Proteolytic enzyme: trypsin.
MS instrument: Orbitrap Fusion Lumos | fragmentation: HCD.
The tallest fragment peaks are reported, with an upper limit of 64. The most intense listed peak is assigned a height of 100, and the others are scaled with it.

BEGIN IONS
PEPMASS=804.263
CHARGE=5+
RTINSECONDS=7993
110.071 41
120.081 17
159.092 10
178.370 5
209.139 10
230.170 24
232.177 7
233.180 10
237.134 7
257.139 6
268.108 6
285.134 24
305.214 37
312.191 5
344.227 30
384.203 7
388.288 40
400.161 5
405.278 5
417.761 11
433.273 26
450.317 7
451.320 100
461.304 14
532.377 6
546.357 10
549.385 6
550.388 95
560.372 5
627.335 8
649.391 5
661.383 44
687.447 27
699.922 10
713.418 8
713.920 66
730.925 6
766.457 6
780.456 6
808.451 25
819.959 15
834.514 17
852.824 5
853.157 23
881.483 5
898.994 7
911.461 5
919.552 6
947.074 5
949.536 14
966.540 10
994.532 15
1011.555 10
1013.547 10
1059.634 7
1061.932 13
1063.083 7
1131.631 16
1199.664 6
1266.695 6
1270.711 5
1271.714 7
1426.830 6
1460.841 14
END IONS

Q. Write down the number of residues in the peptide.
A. A total of 24 residues.

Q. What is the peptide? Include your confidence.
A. [+304.2071]-QIDFWK[+304.2071]PDSATQVK[+304.2071]PLTTVDFHVK[+304.2071] (99%)

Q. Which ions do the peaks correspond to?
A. 110.071 is imm H, 120.081 is imm F, 159.092 is imm W, 209.139 is int HV-CO, 237.134 is int HV, 257.139 is int FH-CO, 285.134 is int FH, 305.214 is intact tag, 312.191 is int PLT, 344.227 is y3++, 384.203 is int FHV, 400.161 is int DFH, 405.278 is a1, 417.761 is y4++, 433.273 is b1, 451.320 is y1, 532.377 is y2-H2O, 546.357 is b2, 550.388 is y2, 627.335 is int PLTTVD, 661.383 is b3, 687.447 is y3, 713.920 is b6++, 730.925 is y10++, 766.457 is int FWK[+304.2071], 780.456 is a4, 808.451 is b4, 819.959 is b8++, 834.514 is y4, 853.157 is b14+++, 881.483 is int DFWK[+304.2071], 898.994 is b10++, 947.074 is y11++, 949.536 is y5, 966.540 is a5, 994.532 is b5, 1013.547 is b12++, 1061.932 is b20+++, 1063.083 is b13++, 1270.711 is b14-NH3++, 1426.830 is b6, 1460.841 is y10

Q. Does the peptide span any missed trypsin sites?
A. Zero missed sites.

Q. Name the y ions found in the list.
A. y1, y2, y3, y4, y5, y10 and y11.

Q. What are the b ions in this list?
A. b1, b2, b3, b4, b5, b6, b8, b10, b12, b13, b14 and b20.